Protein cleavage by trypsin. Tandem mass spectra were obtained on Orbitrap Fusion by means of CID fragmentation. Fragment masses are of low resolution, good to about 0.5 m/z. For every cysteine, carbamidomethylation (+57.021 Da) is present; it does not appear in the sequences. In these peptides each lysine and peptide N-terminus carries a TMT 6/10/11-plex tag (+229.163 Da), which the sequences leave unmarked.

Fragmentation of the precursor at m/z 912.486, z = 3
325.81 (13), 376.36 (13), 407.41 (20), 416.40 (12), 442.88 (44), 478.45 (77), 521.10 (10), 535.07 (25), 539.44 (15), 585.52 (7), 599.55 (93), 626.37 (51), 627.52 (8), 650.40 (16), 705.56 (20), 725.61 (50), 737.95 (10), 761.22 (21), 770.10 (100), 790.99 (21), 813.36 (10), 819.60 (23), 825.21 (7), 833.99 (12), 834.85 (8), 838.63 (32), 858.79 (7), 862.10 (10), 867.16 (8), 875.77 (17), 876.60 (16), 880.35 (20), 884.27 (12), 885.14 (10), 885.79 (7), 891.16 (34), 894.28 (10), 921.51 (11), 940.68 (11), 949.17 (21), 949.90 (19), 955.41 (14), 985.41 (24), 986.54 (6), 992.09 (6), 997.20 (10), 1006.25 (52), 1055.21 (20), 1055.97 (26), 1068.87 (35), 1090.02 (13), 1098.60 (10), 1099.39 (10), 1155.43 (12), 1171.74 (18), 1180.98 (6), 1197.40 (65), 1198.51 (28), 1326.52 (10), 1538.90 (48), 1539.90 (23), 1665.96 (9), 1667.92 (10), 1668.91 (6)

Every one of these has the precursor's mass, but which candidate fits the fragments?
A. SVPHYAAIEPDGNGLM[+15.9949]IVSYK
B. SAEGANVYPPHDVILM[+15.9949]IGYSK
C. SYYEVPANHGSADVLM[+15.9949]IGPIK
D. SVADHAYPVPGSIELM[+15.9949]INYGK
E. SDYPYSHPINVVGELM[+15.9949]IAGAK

Select A (SVPHYAAIEPDGNGLM[+15.9949]IVSYK). In terms of matched b and y ions, the counts are 36 for A, 7 for B, 3 for C, 6 for D and 5 for E.

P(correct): 99%
Peaks accounted for: 376.36 = y(1); 539.44 = y(2); 626.37 = y(3); 725.61 = y(4); 838.63 = y(5); 985.41 = y(6); 1098.60 = y(7); 1538.90 = y(12); 770.10 = y(12)^2; 1667.92 = y(13); 891.16 = y(14)^2; 416.40 = b(2); 650.40 = b(4); 325.81 = b(4)^2; 813.36 = b(5); 407.41 = b(5)^2; 442.88 = b(6)^2; 955.41 = b(7); 478.45 = b(7)^2; 1068.87 = b(8); 535.07 = b(8)^2; 599.55 = b(9)^2; 705.56 = b(11)^2; 790.99 = b(13)^2; 819.60 = b(14)^2; 949.90 = b(16)^2; 1006.25 = b(17)^2; 1055.97 = b(18)^2; 1180.98 = b(20)^2; 761.22 = y(12)-H2O^2; 867.16 = b(15)-H2O^2; 940.68 = b(16)-H2O^2; 997.20 = b(17)-H2O^2; 1171.74 = b(20)-H2O^2; 627.52 = y(3) isotope; 986.54 = y(6) isotope; 1539.90 = y(12) isotope; 1668.91 = y(13) isotope